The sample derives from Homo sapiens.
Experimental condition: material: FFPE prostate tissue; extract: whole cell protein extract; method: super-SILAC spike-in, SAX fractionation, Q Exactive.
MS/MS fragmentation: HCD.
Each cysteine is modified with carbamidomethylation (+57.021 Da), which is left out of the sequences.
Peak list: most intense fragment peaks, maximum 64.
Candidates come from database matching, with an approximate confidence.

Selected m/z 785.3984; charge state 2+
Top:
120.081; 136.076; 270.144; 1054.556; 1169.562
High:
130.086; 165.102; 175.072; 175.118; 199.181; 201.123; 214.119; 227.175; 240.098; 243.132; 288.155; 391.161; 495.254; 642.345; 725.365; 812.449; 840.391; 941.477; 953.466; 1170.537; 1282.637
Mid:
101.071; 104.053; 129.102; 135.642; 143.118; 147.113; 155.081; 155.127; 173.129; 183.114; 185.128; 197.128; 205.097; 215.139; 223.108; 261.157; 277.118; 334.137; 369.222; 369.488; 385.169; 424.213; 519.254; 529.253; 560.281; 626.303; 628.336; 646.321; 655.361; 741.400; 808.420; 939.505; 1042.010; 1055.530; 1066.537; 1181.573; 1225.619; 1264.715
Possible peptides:
#1 SSILDTLDVMAYNK | 0.99
Chemical formula: C68H112N16O24S | Precursor error: +4.2 ppm | Share of listed intensity explained: 38% | Neutral mass: 1568.782 Da | Order taken from the database: D5-T6
Peak labels:
* 104.053 = immonium M
* 129.102 = y1-H2O+
* 130.086 = y1-NH3+
* 136.076 = immonium Y
* 147.113 = y1+
* 175.072 = b2+
* 261.157 = y2+
* 270.144 = b3-H2O+
* 288.155 = b3+
* 424.213 = y3+
* 495.254 = y4+
* 519.254 = y9-NH3++
* 626.303 = y5+
* 725.365 = y6+
* 840.391 = y7+
* 953.466 = y8+
* 1169.562 = y10+
* 1282.637 = y11+